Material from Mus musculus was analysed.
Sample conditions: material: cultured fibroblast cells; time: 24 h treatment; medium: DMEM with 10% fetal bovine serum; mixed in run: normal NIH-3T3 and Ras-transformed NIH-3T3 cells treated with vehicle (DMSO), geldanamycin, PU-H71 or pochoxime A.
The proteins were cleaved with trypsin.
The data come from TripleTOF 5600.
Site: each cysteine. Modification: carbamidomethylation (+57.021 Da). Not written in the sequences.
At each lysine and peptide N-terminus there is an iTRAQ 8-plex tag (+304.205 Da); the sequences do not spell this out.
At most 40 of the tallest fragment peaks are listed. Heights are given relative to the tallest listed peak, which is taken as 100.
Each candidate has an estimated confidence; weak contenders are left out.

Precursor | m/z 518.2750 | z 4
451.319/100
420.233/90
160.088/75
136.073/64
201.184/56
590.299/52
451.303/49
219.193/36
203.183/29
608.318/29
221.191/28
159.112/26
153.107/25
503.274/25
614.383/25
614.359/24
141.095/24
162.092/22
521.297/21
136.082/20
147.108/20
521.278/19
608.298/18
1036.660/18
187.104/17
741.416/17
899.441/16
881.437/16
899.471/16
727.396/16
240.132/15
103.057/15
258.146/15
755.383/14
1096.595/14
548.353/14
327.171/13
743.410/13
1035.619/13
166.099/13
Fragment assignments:
- 451.319: y1
- 614.383: y2
- 743.410: y3
- 420.233: b1
- 521.278: b2
- 608.318: b3
- 755.383: b4
- 899.441: b6
- 503.274: b2-H2O
- 590.299: b3-H2O
- 881.437: b6-H2O
- 240.132: int. SGL-H2O
- 258.146: int. SGL
- 136.073: imm(Y)
Likeliest peptide: DTSFSGLSVEEYK, probability 99%
Modifications: only the fixed ones | Elemental formula: C78[13C]14H144N20[15N]2O31 | Mass error: -3.3 ppm | Intensity explained: 44% | Bonds covered: 8 of 12 | Protein: Ubiquinol-cytochrome c reductase complex assembly factor 2 (Uqcc2, Q9CQY6) | Position in protein: 77-89 | Precursor neutral mass: 2069.071 Da